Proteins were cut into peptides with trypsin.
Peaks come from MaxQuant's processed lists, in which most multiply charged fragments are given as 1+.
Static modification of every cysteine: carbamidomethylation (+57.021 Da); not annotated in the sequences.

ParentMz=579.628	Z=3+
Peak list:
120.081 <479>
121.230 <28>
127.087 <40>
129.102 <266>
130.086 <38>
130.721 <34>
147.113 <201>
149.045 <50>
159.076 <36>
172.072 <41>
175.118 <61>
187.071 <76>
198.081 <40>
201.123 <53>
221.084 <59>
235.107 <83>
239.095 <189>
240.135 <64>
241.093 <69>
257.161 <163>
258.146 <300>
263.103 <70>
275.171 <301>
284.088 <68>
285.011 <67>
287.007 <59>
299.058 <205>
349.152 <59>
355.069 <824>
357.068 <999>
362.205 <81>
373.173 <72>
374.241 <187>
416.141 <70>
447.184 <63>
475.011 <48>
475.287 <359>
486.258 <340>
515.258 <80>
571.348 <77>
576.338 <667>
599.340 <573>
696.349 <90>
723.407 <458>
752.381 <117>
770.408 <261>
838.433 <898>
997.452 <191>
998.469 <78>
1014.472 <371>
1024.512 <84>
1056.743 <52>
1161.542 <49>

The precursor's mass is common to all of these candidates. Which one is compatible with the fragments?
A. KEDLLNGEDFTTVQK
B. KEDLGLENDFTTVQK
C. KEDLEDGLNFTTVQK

Selected: A, KEDLLNGEDFTTVQK. How many b and y ions match? 16 for A, 13 for B and 12 for C.

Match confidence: very strong, 99%
Marked peaks:
120.08  immonium F
129.10  y1-18
130.09  y1-17
147.11  y1
159.08  internal GE-28
172.07  internal NG
187.07  internal GE
201.12  internal TV
235.11  internal DF-28
240.14  b2-18
257.16  y2-18
258.15  b2
263.10  internal DF
275.17  y2
362.21  y6^2
373.17  b3
374.24  y3
416.14  internal NGED
475.29  y4
486.26  b4
571.35  a5
576.34  y5
599.34  b5
696.35  b6-17
723.41  y6
770.41  b7
838.43  y7
997.45  b9-17
1014.47  b9
1024.51  y9
1161.54  b10